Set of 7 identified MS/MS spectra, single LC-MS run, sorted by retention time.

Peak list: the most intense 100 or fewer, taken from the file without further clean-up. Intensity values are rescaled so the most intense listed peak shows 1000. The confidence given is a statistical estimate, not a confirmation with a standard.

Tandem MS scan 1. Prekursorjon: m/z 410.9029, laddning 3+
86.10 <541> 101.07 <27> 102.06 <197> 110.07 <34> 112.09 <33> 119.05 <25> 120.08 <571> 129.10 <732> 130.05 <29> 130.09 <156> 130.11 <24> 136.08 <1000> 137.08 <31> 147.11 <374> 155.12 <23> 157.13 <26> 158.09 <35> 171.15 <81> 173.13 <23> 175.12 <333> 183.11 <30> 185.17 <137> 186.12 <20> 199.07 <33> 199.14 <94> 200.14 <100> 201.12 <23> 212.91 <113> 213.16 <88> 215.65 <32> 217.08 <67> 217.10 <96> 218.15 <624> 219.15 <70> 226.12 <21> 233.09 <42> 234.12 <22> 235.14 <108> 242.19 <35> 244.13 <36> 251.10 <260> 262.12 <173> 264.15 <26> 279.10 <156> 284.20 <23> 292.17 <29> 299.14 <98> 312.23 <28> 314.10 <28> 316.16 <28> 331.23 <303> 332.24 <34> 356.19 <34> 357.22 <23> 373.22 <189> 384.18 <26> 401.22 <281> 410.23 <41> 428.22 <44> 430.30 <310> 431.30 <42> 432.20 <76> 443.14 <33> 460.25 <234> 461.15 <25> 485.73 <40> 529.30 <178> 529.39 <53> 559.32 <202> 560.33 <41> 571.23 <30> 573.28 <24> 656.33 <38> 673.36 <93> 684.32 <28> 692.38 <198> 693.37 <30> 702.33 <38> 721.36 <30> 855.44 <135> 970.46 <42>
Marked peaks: 147.11: y1 +K, 218.15: y2 +A, 331.23: y3 +I, 430.30: y4 +V, 215.65: y4 2+, 292.17: y8 3+, 242.19: b2 +LK, 357.22: b3 +D, 573.28: b5 +ES, 702.33: b6 +E, 129.10: y1-H2O, 130.09: y1-NH3, 200.14: y2-H2O, 201.12: y2-NH3, 684.32: b6-H2O, 284.20: internal VIA, 312.23: internal VVI, 86.10: immonium L/I, 102.06: immonium E, 130.11: y1-H2O 13C, 219.15: y2 13C, 332.24: y3 13C, 431.30: y4 13C
What it could be:
- LKDESEVVIAK	99%
Source protein: Protein disulfide-isomerase (DPMN_114495, A0A9D4QRL5) | Organism: Dreissena polymorpha | Measured neutral mass: 1229.687 Da
Another precursor seems to contribute: VYDYYKPER (3+), giving 175.12: y1, 401.22: y3, 692.38: y5, 855.44: y6, 970.46: y7

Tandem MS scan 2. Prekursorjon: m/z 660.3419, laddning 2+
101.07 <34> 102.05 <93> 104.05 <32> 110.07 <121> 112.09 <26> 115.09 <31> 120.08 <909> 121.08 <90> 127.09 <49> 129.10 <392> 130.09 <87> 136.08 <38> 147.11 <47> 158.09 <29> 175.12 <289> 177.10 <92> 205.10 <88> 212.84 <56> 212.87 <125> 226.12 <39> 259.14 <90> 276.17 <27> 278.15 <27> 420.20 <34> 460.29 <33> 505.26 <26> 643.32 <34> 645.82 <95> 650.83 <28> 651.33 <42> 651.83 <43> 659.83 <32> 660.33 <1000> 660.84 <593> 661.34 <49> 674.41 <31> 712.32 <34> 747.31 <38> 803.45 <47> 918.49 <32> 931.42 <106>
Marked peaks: 175.12: y1 +R, 276.17: y2 +T, 460.29: y4 +AI, 674.41: y6 +TI, 803.45: y7 +E, 918.49: y8 +D, 747.31: b6, 931.42: b8 +IA, 158.09: y1-NH3, 259.14: y2-NH3, 651.33: parent-H2O 2+, 651.83: parent-NH3 2+, 102.05: immonium E, 104.05: immonium M, 112.09: immonium R-NH3
What it could be:
- MNRDETIAITR	99%
Source protein: 2-oxoglutarate dehydrogenase E1 component/KDG C-terminal domain-containing protein (DPMN_024576, A0A9D4LPZ9) | Organism: Dreissena polymorpha | Measured neutral mass: 1318.669 Da

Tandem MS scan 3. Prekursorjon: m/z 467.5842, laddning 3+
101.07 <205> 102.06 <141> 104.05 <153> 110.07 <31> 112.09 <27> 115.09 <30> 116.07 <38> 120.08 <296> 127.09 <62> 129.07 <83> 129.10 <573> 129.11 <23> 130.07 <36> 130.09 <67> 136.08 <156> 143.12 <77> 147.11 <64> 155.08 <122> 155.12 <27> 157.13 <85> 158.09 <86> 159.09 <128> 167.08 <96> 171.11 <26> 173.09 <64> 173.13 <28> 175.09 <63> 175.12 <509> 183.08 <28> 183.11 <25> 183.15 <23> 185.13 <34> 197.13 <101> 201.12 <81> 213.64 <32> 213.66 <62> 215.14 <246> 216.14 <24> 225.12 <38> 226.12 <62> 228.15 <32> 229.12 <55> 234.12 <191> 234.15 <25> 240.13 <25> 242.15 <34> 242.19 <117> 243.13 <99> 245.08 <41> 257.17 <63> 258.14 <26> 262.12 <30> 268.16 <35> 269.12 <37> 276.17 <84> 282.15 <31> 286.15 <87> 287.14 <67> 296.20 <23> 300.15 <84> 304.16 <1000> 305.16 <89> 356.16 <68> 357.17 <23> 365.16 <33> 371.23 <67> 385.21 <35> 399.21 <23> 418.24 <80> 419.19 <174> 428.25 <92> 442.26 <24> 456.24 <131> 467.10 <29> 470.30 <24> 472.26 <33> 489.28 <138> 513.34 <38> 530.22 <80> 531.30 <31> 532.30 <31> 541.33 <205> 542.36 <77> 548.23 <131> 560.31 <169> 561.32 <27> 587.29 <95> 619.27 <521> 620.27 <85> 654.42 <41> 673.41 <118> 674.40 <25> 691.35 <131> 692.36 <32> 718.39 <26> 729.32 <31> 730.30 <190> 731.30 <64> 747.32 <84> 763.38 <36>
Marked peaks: 175.12: y1 +R, 304.16: y2 +E, 419.19: y3 +D, 548.23: y4 +E, 619.27: y5 +A, 747.32: y6 +Q, 242.19: b2 +LK, 371.23: b3 +E, 470.30: b4 +V, 541.33: b5 +A, 654.42: b6 +L, 158.09: y1-NH3, 287.14: y2-NH3, 530.22: y4-H2O, 729.32: y6-H2O, 730.30: y6-NH3, 365.16: y6-H2O 2+, 513.34: a5, 282.15: internal EVA-H2O, 300.15: internal EVA, 428.25: internal KEVA, 101.07: immonium Q, 102.06: immonium E, 112.09: immonium R-NH3, 129.11: immonium R, 305.16: y2 13C, 620.27: y5 13C, 731.30: y6-NH3 13C
What it could be:
- LKEVALQAEDER	99%
Source protein: Myosin motor domain-containing protein (DPMN_026642, A0A9D4RDQ0) | Organism: Dreissena polymorpha | Measured neutral mass: 1399.731 Da

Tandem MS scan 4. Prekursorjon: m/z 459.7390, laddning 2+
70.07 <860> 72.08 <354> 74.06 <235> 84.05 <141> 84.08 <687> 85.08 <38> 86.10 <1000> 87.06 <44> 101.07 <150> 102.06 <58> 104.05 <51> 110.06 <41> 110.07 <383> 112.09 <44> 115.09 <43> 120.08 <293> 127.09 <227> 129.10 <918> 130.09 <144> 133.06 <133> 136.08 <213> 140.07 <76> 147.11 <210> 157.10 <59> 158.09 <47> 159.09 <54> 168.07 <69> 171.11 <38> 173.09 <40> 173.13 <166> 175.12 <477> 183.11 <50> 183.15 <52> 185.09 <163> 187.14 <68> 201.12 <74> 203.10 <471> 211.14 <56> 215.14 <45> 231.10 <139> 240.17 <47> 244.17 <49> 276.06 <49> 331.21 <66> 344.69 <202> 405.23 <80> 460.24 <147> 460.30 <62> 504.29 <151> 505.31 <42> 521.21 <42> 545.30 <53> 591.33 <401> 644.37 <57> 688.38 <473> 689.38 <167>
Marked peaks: 175.12: y1 +R, 405.23: y3 +MV, 504.29: y4 +V, 591.33: y5 +S, 688.38: y6 +P, 344.69: y6 2+, 231.10: b2 +TE, 158.09: y1-NH3, 74.06: a1, 203.10: a2, 70.07: immonium P, 72.08: immonium V, 84.05: immonium E-H2O, 102.06: immonium E, 104.05: immonium M, 112.09: immonium R-NH3, 689.38: y6 13C
What it could be:
- TEPSVMVR	99%
Source protein: leucine--tRNA ligase (DPMN_112863, A0A9D4KH66) | Organism: Dreissena polymorpha | Measured neutral mass: 917.463 Da

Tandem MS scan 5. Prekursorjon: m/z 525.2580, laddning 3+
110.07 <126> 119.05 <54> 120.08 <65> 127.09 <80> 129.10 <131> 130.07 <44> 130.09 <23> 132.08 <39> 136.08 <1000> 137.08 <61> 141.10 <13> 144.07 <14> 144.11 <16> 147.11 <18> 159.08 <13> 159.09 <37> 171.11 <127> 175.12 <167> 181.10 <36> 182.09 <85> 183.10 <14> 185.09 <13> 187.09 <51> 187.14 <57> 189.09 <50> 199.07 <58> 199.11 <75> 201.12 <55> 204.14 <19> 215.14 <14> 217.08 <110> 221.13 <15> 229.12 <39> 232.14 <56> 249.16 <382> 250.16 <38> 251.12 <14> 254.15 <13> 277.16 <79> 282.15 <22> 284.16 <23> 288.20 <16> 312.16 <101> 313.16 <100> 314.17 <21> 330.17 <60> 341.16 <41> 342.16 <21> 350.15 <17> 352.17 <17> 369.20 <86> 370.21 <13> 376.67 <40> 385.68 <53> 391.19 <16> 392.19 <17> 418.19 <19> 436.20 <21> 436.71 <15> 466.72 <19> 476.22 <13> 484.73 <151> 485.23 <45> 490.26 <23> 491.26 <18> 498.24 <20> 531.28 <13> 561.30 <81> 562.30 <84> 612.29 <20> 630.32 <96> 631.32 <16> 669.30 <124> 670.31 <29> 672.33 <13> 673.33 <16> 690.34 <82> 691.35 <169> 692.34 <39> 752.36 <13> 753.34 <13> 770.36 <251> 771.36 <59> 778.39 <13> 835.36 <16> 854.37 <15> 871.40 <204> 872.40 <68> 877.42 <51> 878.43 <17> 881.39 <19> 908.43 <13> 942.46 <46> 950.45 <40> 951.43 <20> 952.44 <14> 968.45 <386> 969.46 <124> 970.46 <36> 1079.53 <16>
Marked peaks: 175.12: y1 +R, 232.14: y2 +G, 369.20: y3 +H, 498.24: y4 +E, 612.29: y5 +N, 669.30: y6 +G, 770.36: y7 +T, 385.68: y7 2+, 871.40: y8 +T, 436.20: y8 2+, 968.45: y9 +P, 484.73: y9 2+, 277.16: b2 +YL, 392.19: b3 +D, 352.17: y3-NH3, 376.67: y7-H2O 2+, 854.37: y8-NH3, 950.45: y9-H2O, 951.43: y9-NH3, 476.22: y9-NH3 2+, 249.16: a2, 159.08: internal TG, 171.11: internal PT-CO, 181.10: internal PT-H2O, 187.14: internal TL-CO, 189.09: internal DT-CO, 199.07: internal DT-H2O, 199.11: internal PT, 201.12: internal LD-CO, 215.14: internal TL, 217.08: internal DT, 229.12: internal LD, 312.16: internal LDT-H2O, 330.17: internal LDT, 110.07: immonium H, 136.08: immonium Y, 137.08: immonium Y 13C, 250.16: a2 13C, 485.23: y9 2+ 13C, 670.31: y6 13C, 771.36: y7 13C, 872.40: y8 13C, 952.44: y9-NH3 13C, 969.46: y9 13C, 970.46: y9 13C2
What it could be:
- YLDTLPTTGNEHGR	99%
Source protein: fumarate hydratase (DPMN_075402, A0A9D4BMM3) | Organism: Dreissena polymorpha | Measured neutral mass: 1572.752 Da

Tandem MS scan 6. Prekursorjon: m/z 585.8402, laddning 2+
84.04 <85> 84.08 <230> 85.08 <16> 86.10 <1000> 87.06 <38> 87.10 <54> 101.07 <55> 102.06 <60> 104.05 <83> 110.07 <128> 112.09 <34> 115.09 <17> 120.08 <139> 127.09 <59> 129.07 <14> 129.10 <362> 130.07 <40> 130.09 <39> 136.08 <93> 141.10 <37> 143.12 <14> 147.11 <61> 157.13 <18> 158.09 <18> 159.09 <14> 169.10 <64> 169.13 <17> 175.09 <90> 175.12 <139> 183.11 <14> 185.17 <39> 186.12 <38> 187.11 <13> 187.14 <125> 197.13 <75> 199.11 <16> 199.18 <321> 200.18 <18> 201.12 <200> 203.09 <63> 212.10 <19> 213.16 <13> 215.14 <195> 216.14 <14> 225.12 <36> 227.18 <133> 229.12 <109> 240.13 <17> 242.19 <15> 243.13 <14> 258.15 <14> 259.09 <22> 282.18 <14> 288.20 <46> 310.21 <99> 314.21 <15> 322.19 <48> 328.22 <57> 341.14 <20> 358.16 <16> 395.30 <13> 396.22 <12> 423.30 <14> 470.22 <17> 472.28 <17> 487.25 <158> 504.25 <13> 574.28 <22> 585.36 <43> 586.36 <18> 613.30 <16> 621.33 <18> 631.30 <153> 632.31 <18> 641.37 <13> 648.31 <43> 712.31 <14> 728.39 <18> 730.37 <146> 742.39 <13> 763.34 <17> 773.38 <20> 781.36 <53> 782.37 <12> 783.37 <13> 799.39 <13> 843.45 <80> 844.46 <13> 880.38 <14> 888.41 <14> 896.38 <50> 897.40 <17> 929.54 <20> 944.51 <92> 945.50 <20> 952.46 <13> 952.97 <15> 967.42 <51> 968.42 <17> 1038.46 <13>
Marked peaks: 147.11: y1 +K, 487.25: y4 +PNE, 574.28: y5 +S, 631.30: y6 +G, 730.37: y7 +V, 843.45: y8 +L, 944.51: y9 +T, 227.18: b2 +IL, 328.22: b3 +T, 129.10: y1-H2O, 130.09: y1-NH3, 258.15: y2-H2O, 470.22: y4-NH3, 310.21: b3-H2O, 423.30: b4-H2O, 199.18: a2, 185.17: internal LV-CO, 187.14: internal LT-CO, 197.13: internal LT-H2O, 212.10: internal PN, 213.16: internal LV, 215.14: internal LT, 314.21: internal TLV, 341.14: internal PNE, 84.04: immonium E-H2O, 84.08: immonium K-NH3, 86.10: immonium L/I, 87.06: immonium N, 102.06: immonium E, 85.08: immonium K-NH3 13C, 87.10: immonium L/I 13C, 200.18: a2 13C, 632.31: y6 13C, 844.46: y8 13C
What it could be:
- ILTLVGSPNEK	99%
Measured neutral mass: 1169.666 Da

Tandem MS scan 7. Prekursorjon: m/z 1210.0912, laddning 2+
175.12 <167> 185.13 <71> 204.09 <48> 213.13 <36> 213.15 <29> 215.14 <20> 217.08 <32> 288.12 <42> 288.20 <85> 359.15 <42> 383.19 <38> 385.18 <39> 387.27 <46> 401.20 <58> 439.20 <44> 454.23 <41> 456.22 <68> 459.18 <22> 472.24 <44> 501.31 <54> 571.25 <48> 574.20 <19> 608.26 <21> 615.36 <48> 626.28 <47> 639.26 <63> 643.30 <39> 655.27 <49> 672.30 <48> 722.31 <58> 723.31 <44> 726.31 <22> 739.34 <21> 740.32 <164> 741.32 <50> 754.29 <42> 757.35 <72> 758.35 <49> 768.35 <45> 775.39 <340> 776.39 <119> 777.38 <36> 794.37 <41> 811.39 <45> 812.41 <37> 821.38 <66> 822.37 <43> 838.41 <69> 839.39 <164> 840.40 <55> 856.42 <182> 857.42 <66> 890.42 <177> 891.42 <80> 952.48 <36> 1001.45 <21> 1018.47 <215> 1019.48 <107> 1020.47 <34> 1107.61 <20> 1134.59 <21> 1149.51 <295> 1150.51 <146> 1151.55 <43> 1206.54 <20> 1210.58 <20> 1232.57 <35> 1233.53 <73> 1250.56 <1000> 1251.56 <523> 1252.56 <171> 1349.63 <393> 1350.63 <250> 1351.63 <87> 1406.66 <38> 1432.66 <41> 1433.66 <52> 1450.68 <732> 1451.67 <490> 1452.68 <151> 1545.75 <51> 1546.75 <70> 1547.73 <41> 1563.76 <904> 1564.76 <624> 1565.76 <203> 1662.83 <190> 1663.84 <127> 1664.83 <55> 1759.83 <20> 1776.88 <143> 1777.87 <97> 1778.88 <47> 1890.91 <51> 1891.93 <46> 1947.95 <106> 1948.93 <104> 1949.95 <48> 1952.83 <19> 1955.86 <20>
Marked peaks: 175.12: y1 +R, 288.20: y2 +I, 387.27: y3 +V, 501.31: y4 +N, 615.36: y5 +N, 775.39: y6 +C[Carbamidomethyl], 890.42: y7 +D, 1018.47: y8 +Q, 1149.51: y9 +M, 1250.56: y10 +T, 1349.63: y11 +V, 1450.68: y12 +T, 1563.76: y13 +L, 1662.83: y14 +V, 1776.88: y15 +N, 1890.91: y16 +N, 1947.95: y17 +G, 185.13: b2 +AL, 401.20: b4 +TD, 472.24: b5 +A, 643.30: b7 +GN, 757.35: b8 +N, 856.42: b9 +V, 1001.45: y8-NH3, 1233.53: y10-NH3, 1432.66: y12-H2O, 1433.66: y12-NH3, 1545.75: y13-H2O, 1546.75: y13-NH3, 1759.83: y15-NH3, 383.19: b4-H2O, 454.23: b5-H2O, 626.28: b7-NH3, 739.34: b8-H2O, 740.32: b8-NH3, 838.41: b9-H2O, 839.39: b9-NH3, 952.48: b10-NH3, 215.14: internal LT, 217.08: internal TD, 288.12: internal TDA, 385.18: internal GNNV, 741.32: b8-NH3 13C, 758.35: b8 13C, 776.39: y6 13C, 840.40: b9-NH3 13C, 857.42: b9 13C, 891.42: y7 13C, 1019.48: y8 13C, 1020.47: y8 13C2, 1150.51: y9 13C, 1251.56: y10 13C, 1252.56: y10 13C2, 1350.63: y11 13C, 1351.63: y11 13C2, 1451.67: y12 13C, 1452.68: y12 13C2, 1564.76: y13 13C, 1565.76: y13 13C2, 1663.84: y14 13C, 1664.83: y14 13C2, 1891.93: y16 13C
What it could be:
- ALTDAGNNVLTVTMQDC[Carbamidomethyl]NNVIR	99%
Source protein: Fibrinogen C-terminal domain-containing protein (DPMN_129865, A0A9D4H1Y3) | Organism: Dreissena polymorpha | Measured neutral mass: 2418.168 Da

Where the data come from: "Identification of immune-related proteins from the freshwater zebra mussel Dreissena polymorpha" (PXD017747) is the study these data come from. The sample was sourced from Dreissena polymorpha. Protein digestion was performed with trypsin. The instrument used was Q Exactive HF.